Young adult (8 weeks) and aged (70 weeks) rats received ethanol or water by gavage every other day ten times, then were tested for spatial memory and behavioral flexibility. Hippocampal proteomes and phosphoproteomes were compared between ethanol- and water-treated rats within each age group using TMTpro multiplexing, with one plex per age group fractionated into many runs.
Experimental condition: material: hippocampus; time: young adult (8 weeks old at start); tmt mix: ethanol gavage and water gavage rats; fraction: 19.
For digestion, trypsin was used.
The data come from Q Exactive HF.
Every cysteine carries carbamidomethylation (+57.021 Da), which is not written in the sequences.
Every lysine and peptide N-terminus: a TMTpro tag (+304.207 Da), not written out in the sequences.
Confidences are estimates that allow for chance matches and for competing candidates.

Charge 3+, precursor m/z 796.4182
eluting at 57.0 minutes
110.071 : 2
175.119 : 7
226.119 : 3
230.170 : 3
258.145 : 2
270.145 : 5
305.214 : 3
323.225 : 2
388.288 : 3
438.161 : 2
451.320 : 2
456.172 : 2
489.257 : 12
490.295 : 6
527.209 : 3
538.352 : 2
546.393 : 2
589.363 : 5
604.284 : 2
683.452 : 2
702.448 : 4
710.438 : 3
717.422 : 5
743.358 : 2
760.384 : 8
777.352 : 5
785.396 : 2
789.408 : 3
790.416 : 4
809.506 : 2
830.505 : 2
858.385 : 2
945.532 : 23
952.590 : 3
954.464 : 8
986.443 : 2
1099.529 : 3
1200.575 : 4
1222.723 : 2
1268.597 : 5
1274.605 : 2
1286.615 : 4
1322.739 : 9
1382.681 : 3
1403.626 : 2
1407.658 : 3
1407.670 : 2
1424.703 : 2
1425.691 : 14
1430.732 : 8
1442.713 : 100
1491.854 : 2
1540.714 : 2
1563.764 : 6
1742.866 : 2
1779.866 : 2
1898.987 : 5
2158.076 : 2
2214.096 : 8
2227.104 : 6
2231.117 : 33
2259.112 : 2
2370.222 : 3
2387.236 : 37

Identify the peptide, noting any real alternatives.
1. GQVQLDPQTLQDRDWQR (99%)

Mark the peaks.
175.119 [y1], 226.119 [int. PQ], 305.214 [intact tag], 489.257 [y3], 490.295 [b2], 589.363 [b3], 604.284 [y4], 717.422 [b4], 743.358 [y5-NH3], 760.384 [y5], 790.416 [parent-H2O 3+], 830.505 [b5], 858.385 [y6-NH3], 945.532 [b6], 986.443 [y7-NH3], 1099.529 [y8-NH3], 1200.575 [y9-NH3], 1424.703 [y11-H2O], 1425.691 [y11-NH3], 1442.713 [y11], 1540.714 [y12-NH3], 1898.987 [b14], 2387.236 [parent]

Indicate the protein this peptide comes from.
Breakpoint cluster region protein (Bcr, F1LXF1), residues 1000 to 1016.

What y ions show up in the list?
y1, y3, y4, y5 and y11.